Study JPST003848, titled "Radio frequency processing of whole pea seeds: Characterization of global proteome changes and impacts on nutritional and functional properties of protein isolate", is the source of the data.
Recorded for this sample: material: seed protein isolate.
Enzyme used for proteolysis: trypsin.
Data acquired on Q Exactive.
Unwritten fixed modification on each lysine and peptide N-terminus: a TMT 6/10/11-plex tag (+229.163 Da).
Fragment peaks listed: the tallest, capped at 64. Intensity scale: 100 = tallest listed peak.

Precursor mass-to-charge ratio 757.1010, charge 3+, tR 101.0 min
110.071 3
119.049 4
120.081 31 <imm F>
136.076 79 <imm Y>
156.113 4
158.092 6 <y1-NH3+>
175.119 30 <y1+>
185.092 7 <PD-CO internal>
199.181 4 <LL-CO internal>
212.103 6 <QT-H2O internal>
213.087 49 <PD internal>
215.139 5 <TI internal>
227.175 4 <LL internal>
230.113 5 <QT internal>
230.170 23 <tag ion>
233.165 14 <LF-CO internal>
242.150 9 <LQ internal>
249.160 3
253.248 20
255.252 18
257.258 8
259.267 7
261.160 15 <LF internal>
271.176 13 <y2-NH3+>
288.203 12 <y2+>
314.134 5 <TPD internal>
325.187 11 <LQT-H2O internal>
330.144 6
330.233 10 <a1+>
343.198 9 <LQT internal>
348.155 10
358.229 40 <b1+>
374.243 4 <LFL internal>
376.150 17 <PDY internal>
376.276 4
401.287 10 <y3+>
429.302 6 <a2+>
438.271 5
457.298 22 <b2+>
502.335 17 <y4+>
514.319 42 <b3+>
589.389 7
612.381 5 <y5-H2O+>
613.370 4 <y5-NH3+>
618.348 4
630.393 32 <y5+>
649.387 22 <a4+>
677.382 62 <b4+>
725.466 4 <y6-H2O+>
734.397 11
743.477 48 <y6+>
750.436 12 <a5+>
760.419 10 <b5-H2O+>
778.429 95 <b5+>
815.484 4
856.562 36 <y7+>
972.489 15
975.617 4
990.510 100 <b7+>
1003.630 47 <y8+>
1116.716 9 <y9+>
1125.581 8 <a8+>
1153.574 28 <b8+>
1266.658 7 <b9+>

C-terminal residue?
That is arginine (R).

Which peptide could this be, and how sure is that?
{"QVGYTPDYLFLLQTILR": 0.99}

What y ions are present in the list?
y1, y2, y3, y4, y5, y6, y7, y8 and y9.

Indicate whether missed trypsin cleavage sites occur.
The peptide contains none.